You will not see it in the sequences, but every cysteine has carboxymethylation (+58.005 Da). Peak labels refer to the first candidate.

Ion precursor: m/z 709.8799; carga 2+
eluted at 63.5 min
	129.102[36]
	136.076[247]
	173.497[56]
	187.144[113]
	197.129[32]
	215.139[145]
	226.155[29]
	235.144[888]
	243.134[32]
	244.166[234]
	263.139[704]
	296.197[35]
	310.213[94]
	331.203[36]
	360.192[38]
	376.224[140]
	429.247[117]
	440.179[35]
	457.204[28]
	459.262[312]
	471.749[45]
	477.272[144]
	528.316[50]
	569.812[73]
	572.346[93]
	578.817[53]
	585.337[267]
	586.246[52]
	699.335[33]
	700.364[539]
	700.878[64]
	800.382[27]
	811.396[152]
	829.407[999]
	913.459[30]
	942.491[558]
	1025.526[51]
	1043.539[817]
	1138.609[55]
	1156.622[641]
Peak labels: y2 244.166 | y4 429.247 | y5 528.316 | y6 585.337 | y7 700.364 | y8 829.407 | y9 942.491 | y9^2+ 471.749 | y10 1043.539 | y11 1156.622 | y11^2+ 578.817 | b2 263.139 | b3 376.224 | b4 477.272 | y1-H2O 129.102 | y2-H2O 226.155 | y8-H2O 811.396 | y10-H2O 1025.526 | y11-H2O 1138.609 | y11-H2O^2+ 569.812 | b4-H2O 459.262 | b5-H2O 572.346 | a2 235.144 | parent-H2O^2+ 700.878 | internal-LT-CO 187.144 | internal-LT-H2O 197.129 | internal-LT 215.139 | internal-IE 243.134 | immonium Y 136.076
Potential peptides:
- YVLTIEN[Deamidated]GVGQPK, very strong, 99%
Mods: deamidation on N7
Molecular formula: C64H103N15O21
Theoretical neutral mass: 1417.7453 Da
Error: -0.0 ppm
Intensity explained: 94%
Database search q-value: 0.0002
Precursor neutral mass: 1417.745 Da

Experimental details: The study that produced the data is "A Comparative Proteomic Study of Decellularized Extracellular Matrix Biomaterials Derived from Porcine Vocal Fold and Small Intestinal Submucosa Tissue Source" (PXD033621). Origin (species): Sus scrofa. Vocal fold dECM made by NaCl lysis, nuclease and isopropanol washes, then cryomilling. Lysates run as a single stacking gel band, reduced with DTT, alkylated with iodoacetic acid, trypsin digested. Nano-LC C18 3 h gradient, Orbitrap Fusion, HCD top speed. Sample details: material: vocal fold; treatment: native (not decellularized). enzyme=trypsin. Recorded on Orbitrap Fusion.